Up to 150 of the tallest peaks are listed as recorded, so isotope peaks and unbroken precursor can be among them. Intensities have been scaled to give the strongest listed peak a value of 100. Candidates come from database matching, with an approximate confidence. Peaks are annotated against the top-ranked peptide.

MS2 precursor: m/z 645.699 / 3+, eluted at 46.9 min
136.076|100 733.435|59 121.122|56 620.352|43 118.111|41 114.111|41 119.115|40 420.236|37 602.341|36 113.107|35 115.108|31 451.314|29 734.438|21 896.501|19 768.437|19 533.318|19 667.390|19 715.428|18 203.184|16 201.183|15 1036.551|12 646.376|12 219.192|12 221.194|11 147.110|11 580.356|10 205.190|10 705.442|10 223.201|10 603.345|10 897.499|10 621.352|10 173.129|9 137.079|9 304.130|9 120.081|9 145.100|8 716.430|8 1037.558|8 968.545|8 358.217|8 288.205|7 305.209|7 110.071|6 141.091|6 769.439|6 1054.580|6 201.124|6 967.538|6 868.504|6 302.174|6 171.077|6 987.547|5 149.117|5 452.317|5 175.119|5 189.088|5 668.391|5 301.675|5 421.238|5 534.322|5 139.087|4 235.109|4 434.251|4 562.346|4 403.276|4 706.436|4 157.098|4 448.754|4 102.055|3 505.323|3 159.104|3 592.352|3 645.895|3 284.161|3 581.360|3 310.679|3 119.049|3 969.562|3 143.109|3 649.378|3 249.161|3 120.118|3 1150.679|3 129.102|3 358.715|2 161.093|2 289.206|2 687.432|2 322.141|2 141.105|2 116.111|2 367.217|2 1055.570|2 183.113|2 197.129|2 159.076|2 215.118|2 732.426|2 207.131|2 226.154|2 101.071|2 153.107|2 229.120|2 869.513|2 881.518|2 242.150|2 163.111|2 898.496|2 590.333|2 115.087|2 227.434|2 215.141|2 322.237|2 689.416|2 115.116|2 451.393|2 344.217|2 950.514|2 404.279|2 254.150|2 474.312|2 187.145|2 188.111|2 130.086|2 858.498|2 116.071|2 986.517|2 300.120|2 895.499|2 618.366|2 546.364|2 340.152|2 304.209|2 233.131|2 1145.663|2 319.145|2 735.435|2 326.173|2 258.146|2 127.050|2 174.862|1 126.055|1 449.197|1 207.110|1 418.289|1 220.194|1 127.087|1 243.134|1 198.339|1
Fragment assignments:
ion	m/z
y1 +K[+304.2054]	451.314
y2 +E	580.356
y3 +S	667.390
y4 +T	768.437
y5 +L	881.518
y6 +S	968.545
b1 +[+304.2054]-D	420.236
b2 +I	533.318
b3 +S	620.352
b4 +L	733.435
b5 +Y	896.501
b6 +A	967.538
b7 +S	1054.580
y2-H2O	562.346
y3-H2O	649.378
b3-H2O	602.341
b4-H2O	715.428
b7-H2O	1036.551
a2	505.323
a3	592.352
a4	705.442
a5	868.504
int. AS	159.076
int. IS-CO	173.129
int. IS-H2O	183.113
int. IS	201.124
imm(E)	102.055
imm(Y)	136.076
whole tag	305.209
tag reporter	113.107
tag reporter	114.111
tag reporter	115.108
tag reporter	115.116
tag reporter	116.111
tag reporter	118.111
tag reporter	119.115
tag reporter	120.118
tag reporter	121.122
imm(Y) 13C	137.079
b1 13C	421.238
y1 13C	452.317
b2 13C	534.322
y2 13C	581.360
b3-H2O 13C	603.345
b3 13C	621.352
y3 13C	668.391
b4-H2O 13C	716.430
b4 13C	734.438
y4 13C	769.439
a5 13C	869.513
b5 13C	897.499
b5 13C2	898.496
b7-H2O 13C	1037.558
Proposed sequence: [+304.2054]-DISLYASLTSEK[+304.2054]
Estimated probability: 0.99
Modified residues: an iTRAQ 8-plex tag on the N-terminus and an iTRAQ 8-plex tag on K12 | Formula: C72[13C]14H143N19[15N]2O28 | Protein: Microtubule associated protein 1B (MAP1B, A0A452EI94) | Species: Capra hircus | Precursor neutral mass: 1934.075 Da | Order not fixed by the main ion series: none

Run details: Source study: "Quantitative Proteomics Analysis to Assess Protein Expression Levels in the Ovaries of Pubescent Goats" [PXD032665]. Organism of origin: Capra hircus. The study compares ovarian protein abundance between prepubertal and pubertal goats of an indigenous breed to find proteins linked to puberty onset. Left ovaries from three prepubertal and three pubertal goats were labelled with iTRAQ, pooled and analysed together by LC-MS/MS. Sample conditions: strain: Anhui white goat; material: ovary; itraq mix: prepubertal and pubertal ovaries. The peptides result from digestion with trypsin. The mass spectrometer used for acquisition was Q Exactive HF.